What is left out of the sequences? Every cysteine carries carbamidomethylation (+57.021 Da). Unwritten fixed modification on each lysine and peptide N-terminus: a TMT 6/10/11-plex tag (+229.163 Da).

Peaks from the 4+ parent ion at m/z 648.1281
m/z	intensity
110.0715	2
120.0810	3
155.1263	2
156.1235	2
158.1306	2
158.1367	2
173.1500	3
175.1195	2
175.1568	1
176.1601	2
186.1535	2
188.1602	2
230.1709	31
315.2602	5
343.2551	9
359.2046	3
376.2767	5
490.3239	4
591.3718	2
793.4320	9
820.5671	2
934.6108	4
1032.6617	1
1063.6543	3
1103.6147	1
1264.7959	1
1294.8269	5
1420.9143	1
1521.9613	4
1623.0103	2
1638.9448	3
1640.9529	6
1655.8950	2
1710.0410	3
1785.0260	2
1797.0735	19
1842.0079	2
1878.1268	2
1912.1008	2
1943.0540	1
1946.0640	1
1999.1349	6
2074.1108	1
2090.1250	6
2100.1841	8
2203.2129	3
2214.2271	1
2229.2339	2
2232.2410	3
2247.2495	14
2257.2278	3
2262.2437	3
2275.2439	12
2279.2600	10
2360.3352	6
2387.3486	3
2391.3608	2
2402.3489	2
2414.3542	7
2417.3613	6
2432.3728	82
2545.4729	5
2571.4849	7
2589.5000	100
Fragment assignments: 376.2767 = y1 | 820.5671 = y3 | 934.6108 = y4 | 1063.6543 = y5 | 1420.9143 = y6 | 1521.9613 = y7 | 1623.0103 = y8 | 1710.0410 = y9 | 1797.0735 = y10 | 1912.1008 = y11 | 1999.1349 = y12 | 2100.1841 = y13 | 2247.2495 = y14 | 343.2551 = b1 | 490.3239 = b2 | 591.3718 = b3 | 793.4320 = b5 | 1655.8950 = b11 | 2214.2271 = b14 | 2229.2339 = y14-H2O | 315.2602 = a1 | 2589.5000 = parent | 120.0810 = immonium F | 230.1709 = whole tag
Proposed peptide: LFTSDSSTTKENSKK
Confidence: 99%
Mods: only the fixed ones
Molecular formula: C102[13C]16H197N23[15N]4O36
Monoisotopic mass: 2588.4833 Da
Matched intensity: 53%
Bond coverage: 13 of 14
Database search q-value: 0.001
Source protein: Cell division cycle protein 27 homolog (CDC27, P30260)
Measured neutral mass: 2588.483 Da

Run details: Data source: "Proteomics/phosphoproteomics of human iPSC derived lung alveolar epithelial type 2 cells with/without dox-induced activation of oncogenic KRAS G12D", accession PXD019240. Taxonomy: Homo sapiens. Sample details: strain: iPSC line with NKX2-1 GFP and SFTPC tdTomato reporters; material: iPSC-derived alveolar epithelial type 2 cells; genotype: doxycycline-inducible KRAS G12D in AAVS1; extract: whole proteome; tmt mix: doxycycline vs vehicle. Protein cleavage by trypsin. Mass spectrometer used: Q Exactive HF-X. Multiply charged fragments may be listed at their singly charged m/z, since the data were charge-deconvoluted.